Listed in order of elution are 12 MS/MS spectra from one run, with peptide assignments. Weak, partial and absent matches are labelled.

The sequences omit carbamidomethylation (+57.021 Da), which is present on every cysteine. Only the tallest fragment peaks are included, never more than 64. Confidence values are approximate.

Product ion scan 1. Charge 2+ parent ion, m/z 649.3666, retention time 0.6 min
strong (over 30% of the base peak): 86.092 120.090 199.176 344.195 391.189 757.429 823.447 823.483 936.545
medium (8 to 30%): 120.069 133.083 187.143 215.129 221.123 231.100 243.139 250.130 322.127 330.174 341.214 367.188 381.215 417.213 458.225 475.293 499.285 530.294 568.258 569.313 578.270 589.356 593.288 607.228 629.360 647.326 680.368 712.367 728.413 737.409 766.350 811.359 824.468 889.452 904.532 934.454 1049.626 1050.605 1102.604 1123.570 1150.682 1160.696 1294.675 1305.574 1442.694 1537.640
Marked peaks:
y5: 589.356
y7: 823.447
y8: 936.545
y9: 1049.626
y10: 1150.682
b4: 475.293
b3-H2O: 344.195
Match: FTILSFSLLEK, high
Intensity explained: 23%

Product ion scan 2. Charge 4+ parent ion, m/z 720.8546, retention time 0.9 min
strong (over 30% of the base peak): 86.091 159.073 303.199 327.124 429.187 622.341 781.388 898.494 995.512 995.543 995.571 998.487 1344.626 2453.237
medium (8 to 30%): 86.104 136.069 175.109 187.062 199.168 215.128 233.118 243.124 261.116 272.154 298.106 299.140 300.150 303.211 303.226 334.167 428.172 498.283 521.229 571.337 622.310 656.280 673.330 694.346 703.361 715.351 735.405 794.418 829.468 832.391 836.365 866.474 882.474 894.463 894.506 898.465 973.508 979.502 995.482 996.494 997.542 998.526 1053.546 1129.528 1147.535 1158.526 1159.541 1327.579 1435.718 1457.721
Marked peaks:
y2: 303.211
y5: 622.341
y6: 735.405
y7: 898.465
y8: 995.543
y18++: 1053.546
b3: 300.150
b4: 429.187
b11++: 673.330
b20++: 1158.526
b23-H2O++: 1344.626
a2: 159.073
a3: 272.154
Match: DAIEWCGFRPLTPNDIPYLGFDKR, fairly high
Intensity explained: 25%

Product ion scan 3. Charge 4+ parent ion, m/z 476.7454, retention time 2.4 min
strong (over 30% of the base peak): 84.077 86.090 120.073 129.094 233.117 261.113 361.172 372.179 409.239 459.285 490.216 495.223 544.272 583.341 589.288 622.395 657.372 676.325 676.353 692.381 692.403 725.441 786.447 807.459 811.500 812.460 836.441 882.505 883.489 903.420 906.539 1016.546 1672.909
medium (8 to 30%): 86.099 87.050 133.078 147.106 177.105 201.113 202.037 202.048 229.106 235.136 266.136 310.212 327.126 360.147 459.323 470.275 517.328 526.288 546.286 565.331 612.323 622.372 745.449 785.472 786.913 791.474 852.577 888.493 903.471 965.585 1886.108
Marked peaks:
y5: 589.288
y6: 676.325
y8: 888.493
b6: 657.372
b8: 903.420
immonium L/I: 86.099
Match: RVNSSLMDLLVSVEEGR, fairly high
Intensity explained: 10%; From protein: Outer membrane protein assembly factor BamA (bamA, O25369); Location: 451-467; Taxon: Helicobacter pylori

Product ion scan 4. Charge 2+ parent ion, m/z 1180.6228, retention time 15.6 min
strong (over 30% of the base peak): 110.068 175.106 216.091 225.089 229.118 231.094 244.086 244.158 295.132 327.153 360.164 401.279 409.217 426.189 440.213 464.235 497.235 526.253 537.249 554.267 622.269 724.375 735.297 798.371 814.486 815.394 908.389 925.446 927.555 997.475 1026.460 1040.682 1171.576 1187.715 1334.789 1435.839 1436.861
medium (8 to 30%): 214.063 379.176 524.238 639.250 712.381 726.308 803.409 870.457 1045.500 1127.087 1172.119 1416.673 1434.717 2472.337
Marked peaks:
y3: 401.279
y7: 814.486
y8: 927.555
y10: 1187.715
y11: 1334.789
y12: 1435.839
b7: 726.308
b10: 1026.460
b9-NH3: 908.389
b13-NH3: 1416.673
p-NH3++: 1172.119
immonium H: 110.068
Match: TNATHSNAQTFFILGINEILR, fairly high
Intensity explained: 27%

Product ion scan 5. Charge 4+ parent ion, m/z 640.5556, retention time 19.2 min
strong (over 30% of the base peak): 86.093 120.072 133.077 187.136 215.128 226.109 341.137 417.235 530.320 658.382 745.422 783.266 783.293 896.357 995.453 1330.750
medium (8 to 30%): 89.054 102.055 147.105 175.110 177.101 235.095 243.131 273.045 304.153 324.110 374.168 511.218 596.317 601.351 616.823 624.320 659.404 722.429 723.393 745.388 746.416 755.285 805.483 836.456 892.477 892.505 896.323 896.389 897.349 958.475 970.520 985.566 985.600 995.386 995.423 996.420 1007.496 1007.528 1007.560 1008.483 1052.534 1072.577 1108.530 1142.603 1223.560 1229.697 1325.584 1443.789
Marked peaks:
y4: 530.320
y6: 658.382
y7: 745.422
y8: 892.477
y9: 1007.528
y11++: 616.823
immonium E: 102.055
Match: CEPFEHLVVDTPQDFSGAIIER, fairly high
Intensity explained: 19%

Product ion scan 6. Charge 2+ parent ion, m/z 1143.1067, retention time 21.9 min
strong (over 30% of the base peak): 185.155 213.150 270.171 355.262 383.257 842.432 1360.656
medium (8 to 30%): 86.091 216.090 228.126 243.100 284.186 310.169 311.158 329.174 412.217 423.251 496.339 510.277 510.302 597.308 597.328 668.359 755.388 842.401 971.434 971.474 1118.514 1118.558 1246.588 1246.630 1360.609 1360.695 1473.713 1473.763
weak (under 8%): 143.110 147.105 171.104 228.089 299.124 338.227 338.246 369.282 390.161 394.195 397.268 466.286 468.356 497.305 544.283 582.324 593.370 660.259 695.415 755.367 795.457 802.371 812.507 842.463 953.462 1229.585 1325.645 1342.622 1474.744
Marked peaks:
y4: 510.302
y5: 597.328
y6: 668.359
y7: 755.388
y8: 842.432
y9: 971.474
y10: 1118.558
y11: 1246.588
y9-H2O: 953.462
y11-NH3: 1229.585
Match: TINIINTVLGQFESSASSLYK, fairly high
Intensity explained: 18%

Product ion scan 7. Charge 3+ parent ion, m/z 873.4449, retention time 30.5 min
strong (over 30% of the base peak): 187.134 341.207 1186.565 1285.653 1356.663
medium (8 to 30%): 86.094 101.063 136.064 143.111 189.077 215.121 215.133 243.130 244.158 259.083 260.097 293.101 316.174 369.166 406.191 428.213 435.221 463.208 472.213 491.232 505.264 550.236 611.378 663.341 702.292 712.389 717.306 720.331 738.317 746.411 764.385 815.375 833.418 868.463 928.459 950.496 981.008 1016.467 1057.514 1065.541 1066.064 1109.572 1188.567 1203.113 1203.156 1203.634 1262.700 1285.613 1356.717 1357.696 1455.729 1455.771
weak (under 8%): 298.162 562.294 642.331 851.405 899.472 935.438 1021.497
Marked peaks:
y6: 712.389
y8: 928.459
y9: 1057.514
y10: 1186.565
y11: 1285.613
y12: 1356.663
y13: 1455.729
immonium L/I: 86.094
Match: TLTSSGLYKIVVAVEEESENKPPK, fairly high
Intensity explained: 17%; From protein: Flagellar biosynthesis protein FlhF (flhF, A0AAW9K9H0); Location: 38-61; Taxon: Helicobacter pylori

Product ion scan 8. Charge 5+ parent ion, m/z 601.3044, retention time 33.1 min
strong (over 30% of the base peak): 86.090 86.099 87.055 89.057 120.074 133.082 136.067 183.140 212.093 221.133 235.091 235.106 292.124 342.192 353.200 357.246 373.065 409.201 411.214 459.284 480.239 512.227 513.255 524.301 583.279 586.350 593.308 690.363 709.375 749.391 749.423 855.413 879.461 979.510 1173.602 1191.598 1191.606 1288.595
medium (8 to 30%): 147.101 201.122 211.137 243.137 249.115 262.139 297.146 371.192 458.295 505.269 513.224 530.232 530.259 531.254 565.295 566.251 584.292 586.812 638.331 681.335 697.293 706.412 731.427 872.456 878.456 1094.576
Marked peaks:
y3: 357.246
y4: 458.295
y5: 586.350
y6: 749.423
y7: 878.456
y8: 979.510
y12++: 709.375
b5: 530.259
y10-NH3: 1173.602
y10-H2O++: 586.812
b5-NH3: 513.224
b6-H2O: 583.279
a1: 87.055
immonium L/I: 86.099
Match: NSINTAPLEALNAYLLNPNTEYQTPLK, fairly high
Intensity explained: 26%; From protein: Transaldolase (tal, A0AB74KN03); Location: 246-272; Taxon: Helicobacter pylori

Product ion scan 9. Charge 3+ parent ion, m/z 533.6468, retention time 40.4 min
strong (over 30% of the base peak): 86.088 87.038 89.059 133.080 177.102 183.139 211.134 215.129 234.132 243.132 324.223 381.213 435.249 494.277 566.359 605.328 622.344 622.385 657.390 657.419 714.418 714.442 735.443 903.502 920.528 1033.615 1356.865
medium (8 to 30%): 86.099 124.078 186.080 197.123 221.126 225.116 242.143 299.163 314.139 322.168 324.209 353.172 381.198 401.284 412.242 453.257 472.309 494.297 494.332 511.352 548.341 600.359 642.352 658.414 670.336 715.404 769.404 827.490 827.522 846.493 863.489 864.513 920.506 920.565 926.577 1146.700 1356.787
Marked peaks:
y3: 381.213
y4: 494.297
y5: 622.344
y6: 735.443
y7: 863.489
y8: 920.528
y9: 1033.615
y10: 1146.700
b2: 243.132
b5: 566.359
b8: 864.513
y5-NH3: 605.328
y8-NH3: 903.502
b5-H2O: 548.341
b8-H2O: 846.493
internal-PLILG: 494.332
immonium L/I: 86.099
Match: ELPLILGQLQIFSK, high
Intensity explained: 29%

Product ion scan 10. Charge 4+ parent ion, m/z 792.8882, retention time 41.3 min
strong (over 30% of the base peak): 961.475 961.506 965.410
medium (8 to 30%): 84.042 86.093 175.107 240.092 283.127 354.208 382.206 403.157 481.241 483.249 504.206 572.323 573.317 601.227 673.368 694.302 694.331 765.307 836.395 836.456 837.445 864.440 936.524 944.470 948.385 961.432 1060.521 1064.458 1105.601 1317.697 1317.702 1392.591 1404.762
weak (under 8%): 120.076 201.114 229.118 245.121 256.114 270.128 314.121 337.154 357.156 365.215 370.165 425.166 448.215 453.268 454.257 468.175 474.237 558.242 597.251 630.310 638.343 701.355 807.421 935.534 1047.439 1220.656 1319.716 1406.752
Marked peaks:
y4: 572.323
y5: 673.368
y6: 836.456
y9: 1105.601
y10: 1220.656
y16++: 961.506
immonium L/I: 86.093
Match: YGTTEIEPALATSWDISLDGLVYTFHLR, low

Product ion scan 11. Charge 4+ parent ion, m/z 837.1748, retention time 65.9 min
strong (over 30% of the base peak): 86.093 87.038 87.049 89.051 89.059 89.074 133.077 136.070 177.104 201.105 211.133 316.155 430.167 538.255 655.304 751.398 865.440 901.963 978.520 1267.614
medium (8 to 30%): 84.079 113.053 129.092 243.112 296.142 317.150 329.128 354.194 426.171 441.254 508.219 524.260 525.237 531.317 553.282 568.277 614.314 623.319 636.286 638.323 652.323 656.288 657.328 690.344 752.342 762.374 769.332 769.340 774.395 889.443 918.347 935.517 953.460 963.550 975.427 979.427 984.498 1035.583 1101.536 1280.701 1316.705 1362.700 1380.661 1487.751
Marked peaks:
y5: 652.323
y6: 751.398
y8: 963.550
y13: 1487.751
y16++: 901.963
b5: 655.304
b6: 752.342
b7: 865.440
b8: 978.520
b11: 1267.614
b10-NH3++: 568.277
b12-H2O: 1362.700
immonium K-NH3: 84.079
Match: KTFDYPILSSDLYPFAAHNMAIVVNDYLK, fairly high
Intensity explained: 21%

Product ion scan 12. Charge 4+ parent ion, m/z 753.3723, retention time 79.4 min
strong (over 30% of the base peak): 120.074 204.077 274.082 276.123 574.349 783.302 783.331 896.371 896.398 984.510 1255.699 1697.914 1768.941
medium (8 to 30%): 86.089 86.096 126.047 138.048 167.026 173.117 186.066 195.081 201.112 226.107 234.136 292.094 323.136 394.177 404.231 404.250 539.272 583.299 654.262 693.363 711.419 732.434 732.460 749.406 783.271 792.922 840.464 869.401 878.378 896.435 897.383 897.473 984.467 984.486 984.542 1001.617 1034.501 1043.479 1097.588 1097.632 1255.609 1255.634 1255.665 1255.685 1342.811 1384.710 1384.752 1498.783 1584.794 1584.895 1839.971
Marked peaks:
y4: 404.250
y6: 574.349
y7: 711.419
y8: 840.464
y9: 897.473
y10: 984.510
y11: 1097.588
y13: 1255.665
y14: 1384.710
y15++: 749.406
y16: 1584.794
y16++: 792.922
y17: 1697.914
y18: 1768.941
y19: 1839.971
b4: 394.177
b6: 654.262
b7: 783.302
b8: 896.398
b9: 1043.479
b8-H2O: 878.378
b16-H2O++: 869.401
immonium L/I: 86.096
Match: GHQAMEEIFQAAISLEGTLSGEHGIGLSK, high
Intensity explained: 40%

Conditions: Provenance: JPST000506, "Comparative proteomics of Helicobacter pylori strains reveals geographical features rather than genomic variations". Sample details: organism: Helicobacter pylori. Enzymatic digestion was performed using trypsin.